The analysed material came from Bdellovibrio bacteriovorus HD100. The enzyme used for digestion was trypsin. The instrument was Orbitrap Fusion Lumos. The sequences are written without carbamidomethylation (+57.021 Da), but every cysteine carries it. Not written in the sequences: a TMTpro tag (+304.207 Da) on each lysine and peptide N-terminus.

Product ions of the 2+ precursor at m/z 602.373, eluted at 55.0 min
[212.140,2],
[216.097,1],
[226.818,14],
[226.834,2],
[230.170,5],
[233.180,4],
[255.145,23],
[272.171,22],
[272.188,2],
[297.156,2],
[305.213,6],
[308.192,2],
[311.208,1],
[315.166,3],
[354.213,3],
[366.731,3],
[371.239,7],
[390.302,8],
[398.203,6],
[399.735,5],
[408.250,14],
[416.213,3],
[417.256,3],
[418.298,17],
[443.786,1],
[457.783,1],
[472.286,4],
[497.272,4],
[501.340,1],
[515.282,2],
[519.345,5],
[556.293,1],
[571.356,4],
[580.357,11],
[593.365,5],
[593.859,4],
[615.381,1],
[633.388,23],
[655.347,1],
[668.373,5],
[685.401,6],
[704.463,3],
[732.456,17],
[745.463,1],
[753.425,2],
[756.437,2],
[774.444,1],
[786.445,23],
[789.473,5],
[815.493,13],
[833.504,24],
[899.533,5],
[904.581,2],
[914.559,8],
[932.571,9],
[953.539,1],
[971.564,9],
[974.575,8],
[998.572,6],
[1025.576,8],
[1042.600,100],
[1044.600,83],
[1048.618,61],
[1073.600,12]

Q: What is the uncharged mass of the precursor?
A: 1202.731 Da, obtained as 2 × (m/z − 1.00728).

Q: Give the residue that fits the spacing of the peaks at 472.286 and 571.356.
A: A residue mass of 99.068, that of valine (V), matches the observed gap of 99.070.

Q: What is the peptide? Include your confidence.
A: ITNVTVPR (confident, 99%)

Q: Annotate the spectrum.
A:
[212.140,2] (?),
[216.097,1] (?),
[226.818,14] (?),
[226.834,2] (?),
[230.170,5] (?),
[233.180,4] (?),
[255.145,23] (y2-NH3),
[272.171,22] (y2),
[272.188,2] (?),
[297.156,2] (internal TNV-H2O),
[305.213,6] (tag ion),
[308.192,2] (?),
[311.208,1] (?),
[315.166,3] (internal TNV),
[354.213,3] (y3-NH3),
[366.731,3] (?),
[371.239,7] (y3),
[390.302,8] (a1),
[398.203,6] (?),
[399.735,5] (?),
[408.250,14] (?),
[416.213,3] (internal TNVT),
[417.256,3] (?),
[418.298,17] (b1),
[443.786,1] (?),
[457.783,1] (?),
[472.286,4] (y4),
[497.272,4] (?),
[501.340,1] (b2-H2O),
[515.282,2] (?),
[519.345,5] (b2),
[556.293,1] (?),
[571.356,4] (y5),
[580.357,11] (?),
[593.365,5] (parent-H2O^2+),
[593.859,4] (parent-NH3^2+),
[615.381,1] (b3-H2O),
[633.388,23] (b3),
[655.347,1] (?),
[668.373,5] (y6-NH3),
[685.401,6] (y6),
[704.463,3] (a4),
[732.456,17] (b4),
[745.463,1] (?),
[753.425,2] (?),
[756.437,2] (?),
[774.444,1] (?),
[786.445,23] (y7),
[789.473,5] (?),
[815.493,13] (b5-H2O),
[833.504,24] (b5),
[899.533,5] (?),
[904.581,2] (a6),
[914.559,8] (b6-H2O),
[932.571,9] (b6),
[953.539,1] (?),
[971.564,9] (?),
[974.575,8] (?),
[998.572,6] (?),
[1025.576,8] (?),
[1042.600,100] (?),
[1044.600,83] (?),
[1048.618,61] (?),
[1073.600,12] (?)

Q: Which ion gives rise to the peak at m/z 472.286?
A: The peak at m/z 472.286 is the ion y4, which here means the last 4 residues (TVPR), charge 1+.